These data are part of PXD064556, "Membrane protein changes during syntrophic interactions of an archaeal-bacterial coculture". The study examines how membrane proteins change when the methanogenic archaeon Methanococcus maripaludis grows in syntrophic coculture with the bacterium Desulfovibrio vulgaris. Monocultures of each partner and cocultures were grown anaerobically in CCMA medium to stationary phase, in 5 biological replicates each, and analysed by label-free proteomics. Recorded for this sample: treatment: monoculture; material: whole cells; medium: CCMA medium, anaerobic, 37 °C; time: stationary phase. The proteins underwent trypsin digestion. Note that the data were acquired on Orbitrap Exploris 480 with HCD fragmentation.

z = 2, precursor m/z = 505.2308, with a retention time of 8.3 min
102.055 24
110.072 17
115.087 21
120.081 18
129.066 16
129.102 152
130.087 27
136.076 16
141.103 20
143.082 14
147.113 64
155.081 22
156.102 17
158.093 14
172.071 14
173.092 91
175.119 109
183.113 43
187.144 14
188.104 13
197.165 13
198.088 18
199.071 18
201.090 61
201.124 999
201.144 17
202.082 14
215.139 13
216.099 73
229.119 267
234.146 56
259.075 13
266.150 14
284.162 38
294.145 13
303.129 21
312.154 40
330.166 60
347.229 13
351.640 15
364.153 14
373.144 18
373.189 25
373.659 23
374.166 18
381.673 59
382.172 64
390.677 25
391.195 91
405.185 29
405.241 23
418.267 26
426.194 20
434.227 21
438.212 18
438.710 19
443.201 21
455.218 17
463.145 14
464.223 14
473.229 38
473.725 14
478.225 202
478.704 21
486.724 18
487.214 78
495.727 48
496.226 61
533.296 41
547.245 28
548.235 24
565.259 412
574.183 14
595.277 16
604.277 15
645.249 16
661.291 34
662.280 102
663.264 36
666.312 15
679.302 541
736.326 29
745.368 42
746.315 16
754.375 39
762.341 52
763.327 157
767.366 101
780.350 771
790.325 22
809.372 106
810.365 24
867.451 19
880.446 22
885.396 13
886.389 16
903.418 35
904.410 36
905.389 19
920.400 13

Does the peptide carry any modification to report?
Yes. Modification list: oxidation on M3.

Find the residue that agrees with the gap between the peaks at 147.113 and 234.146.
Spacing 87.033 -> serine (S), residue mass 87.032.

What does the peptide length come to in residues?
It contains 9 residues.

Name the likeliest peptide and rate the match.
AEM[+15.9949]EDAISK
Match confidence: 0.99

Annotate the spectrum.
[(102.055, "E immonium"), (129.102, "y1-H2O+"), (130.087, "y1-NH3+"), (147.113, "y1+"), (173.092, "a2+"), (201.090, "b2+"), (201.124, "y4-NH3++"), (234.146, "y2+"), (347.229, "y3+"), (373.189, "y7-CH4SO++"), (405.185, "y7++"), (418.267, "y4+"), (473.229, "p-CH4SO++"), (496.226, "p-H2O++"), (533.296, "y5+"), (574.183, "b5-H2O+"), (809.372, "y7+"), (920.400, "y8-H2O+")]